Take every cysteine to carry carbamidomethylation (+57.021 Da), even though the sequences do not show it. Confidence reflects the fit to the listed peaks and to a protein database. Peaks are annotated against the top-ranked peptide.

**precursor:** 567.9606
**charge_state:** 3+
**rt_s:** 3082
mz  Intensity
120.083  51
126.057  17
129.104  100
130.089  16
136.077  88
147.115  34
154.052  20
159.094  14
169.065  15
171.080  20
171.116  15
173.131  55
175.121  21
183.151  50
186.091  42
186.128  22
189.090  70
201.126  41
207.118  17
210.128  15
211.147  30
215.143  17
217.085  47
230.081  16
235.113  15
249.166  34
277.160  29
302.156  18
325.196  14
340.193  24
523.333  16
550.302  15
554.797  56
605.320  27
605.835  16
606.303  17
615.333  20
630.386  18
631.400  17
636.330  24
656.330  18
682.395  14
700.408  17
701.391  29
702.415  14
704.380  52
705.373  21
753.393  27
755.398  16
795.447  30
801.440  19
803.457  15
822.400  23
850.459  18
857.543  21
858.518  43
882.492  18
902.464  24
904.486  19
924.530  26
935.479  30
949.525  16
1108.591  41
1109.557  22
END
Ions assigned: 147.115 y(1), 523.333 y(4), 882.492 y(7), 1108.591 y(9), 554.797 y(9)++, 605.320 y(10)++, 217.085 b(2), 129.104 y(1)-H2O, 130.089 y(1)-NH3, 189.090 a(2), 120.083 imm(F), 136.077 imm(Y)
ID: SEYLTPEEMVTFKK [highly likely]
Mods: none; Calculated monoisotopic mass: 1700.8331 Da; Mass error: +15.8 ppm; Matched intensity: 32%; Bond coverage: 6 of 13; Protein: U4/U6.U5 tri-snRNP-associated protein 1 (SART1, O43290); Protein positions: 388-401; Residues the ladder does not order: S1-E2, Y3-L4, P6-E7, E8-V10, T11-K13

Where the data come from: Derived from Homo sapiens. Sample details: strain: HK-2; material: cells. Proteins were proteolysed with trypsin. Acquisition details: instrument Q Exactive, fragmentation HCD.